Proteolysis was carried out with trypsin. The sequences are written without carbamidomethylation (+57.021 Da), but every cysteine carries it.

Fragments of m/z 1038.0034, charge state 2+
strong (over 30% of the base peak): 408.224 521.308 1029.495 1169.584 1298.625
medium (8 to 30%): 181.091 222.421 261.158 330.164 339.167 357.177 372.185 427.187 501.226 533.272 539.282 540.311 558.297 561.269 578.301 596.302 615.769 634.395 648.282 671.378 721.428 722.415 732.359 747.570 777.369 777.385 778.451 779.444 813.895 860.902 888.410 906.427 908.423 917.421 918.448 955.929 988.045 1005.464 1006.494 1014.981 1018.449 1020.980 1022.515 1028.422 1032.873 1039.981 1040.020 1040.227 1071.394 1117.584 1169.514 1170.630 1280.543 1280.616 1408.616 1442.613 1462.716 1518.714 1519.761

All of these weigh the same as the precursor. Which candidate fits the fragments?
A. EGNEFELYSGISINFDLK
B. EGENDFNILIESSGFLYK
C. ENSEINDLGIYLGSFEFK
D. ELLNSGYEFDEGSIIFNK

Choice D, ELLNSGYEFDEGSIIFNK. A count of matched b and y ions gives 0 for A, 0 for B, 0 for C and 12 for D.

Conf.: firm
Annotated peaks: 261.158 (y2), 408.224 (y3), 521.308 (y4), 539.282 (b5-H2O), 596.302 (b6-H2O), 634.395 (y5), 721.428 (y6), 777.385 (b7), 778.451 (y7), 888.410 (b8-H2O), 906.427 (b8), 908.423 (y16-NH3²⁺), 1022.515 (y9), 1029.495 (p-NH3²⁺), 1169.584 (y10), 1280.543 (b11-NH3), 1280.616 (y11-H2O), 1298.625 (y11), 1518.714 (y13)